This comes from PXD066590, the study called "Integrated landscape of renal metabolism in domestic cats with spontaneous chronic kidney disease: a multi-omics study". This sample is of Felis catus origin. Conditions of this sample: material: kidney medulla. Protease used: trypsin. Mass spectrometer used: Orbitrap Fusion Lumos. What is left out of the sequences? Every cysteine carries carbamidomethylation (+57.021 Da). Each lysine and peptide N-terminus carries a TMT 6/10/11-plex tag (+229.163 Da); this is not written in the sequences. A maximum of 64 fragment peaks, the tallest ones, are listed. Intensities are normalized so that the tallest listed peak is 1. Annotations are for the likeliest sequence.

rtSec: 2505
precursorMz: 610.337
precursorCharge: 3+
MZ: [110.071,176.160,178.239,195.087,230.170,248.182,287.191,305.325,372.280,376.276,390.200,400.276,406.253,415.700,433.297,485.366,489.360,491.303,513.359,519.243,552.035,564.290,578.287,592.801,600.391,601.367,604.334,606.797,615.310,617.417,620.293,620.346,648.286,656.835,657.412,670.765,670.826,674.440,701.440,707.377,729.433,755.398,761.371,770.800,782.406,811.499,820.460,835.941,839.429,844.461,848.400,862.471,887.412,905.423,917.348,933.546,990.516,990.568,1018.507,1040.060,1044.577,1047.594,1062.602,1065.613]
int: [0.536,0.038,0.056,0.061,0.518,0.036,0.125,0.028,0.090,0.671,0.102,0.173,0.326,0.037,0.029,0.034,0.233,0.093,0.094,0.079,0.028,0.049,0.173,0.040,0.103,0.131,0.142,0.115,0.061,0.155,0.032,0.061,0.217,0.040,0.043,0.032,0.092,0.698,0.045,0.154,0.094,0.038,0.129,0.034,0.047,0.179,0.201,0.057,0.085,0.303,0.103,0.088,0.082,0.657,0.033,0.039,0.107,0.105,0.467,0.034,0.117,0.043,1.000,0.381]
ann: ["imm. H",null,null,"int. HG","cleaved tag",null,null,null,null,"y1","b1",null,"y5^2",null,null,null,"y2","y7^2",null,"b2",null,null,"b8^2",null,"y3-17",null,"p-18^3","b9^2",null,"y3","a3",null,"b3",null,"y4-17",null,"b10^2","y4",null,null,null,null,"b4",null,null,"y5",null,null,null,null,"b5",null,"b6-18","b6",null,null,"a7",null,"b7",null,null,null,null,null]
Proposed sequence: CEELSGLHGQLK
Confidence: 99%
PTMs: only the fixed ones
Calculated monoisotopic mass: 1827.9919 Da
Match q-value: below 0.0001
Source protein: Ribosome receptor lysine/proline rich domain-containing protein (RRBP1, A0ABI7VW53)
Taxon: Felis catus
Precursor neutral mass: 1827.989 Da
Order taken from the database: none